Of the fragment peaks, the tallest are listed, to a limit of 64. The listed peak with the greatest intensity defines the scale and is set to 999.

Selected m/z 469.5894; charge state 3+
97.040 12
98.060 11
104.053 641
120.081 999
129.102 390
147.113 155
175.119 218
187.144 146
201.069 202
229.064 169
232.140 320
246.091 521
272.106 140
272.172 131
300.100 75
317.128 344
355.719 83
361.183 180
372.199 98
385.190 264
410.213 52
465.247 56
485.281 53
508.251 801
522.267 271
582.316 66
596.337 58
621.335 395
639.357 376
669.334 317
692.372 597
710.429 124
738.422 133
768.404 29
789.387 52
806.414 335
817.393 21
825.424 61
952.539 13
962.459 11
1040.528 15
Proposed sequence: SQRPIGVFGNGFK (0.99)
Mass error: -0.2 ppm; Share of listed intensity explained: 34%; Cleavages seen: 8 of 12; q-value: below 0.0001; From protein: MORC family CW-type zinc finger protein 4 (Morc4, Q8BMD7)
Matched peaks: y1 = 147.113, y4 = 465.247, y5 = 522.267, y6 = 669.334, y7 = 768.404, y8 = 825.424, y11++ = 596.337, b3 = 372.199, b6 = 639.357, b7 = 738.422, y1-H2O = 129.102, a7 = 710.429, Imm-F = 120.081
Probable co-eluting peptide: MNALFEGR/2 at m/z 469.23, with y1 = 175.119, y2 = 232.140, b2 = 246.091, b3 = 317.128, y3 = 361.183, y4 = 508.251, y5 = 621.335, y6 = 692.372, y7 = 806.414

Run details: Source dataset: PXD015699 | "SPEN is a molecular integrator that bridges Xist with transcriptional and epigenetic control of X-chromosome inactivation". Sample species: Mus musculus. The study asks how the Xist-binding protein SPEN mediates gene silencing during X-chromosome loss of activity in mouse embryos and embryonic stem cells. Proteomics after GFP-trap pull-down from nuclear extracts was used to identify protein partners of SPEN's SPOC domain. The sample: material: nuclear extract; extract: GFP-trap immunoprecipitate. The proteins had been digested by trypsin. Instrument: Q Exactive HF-X; fragmentation: HCD.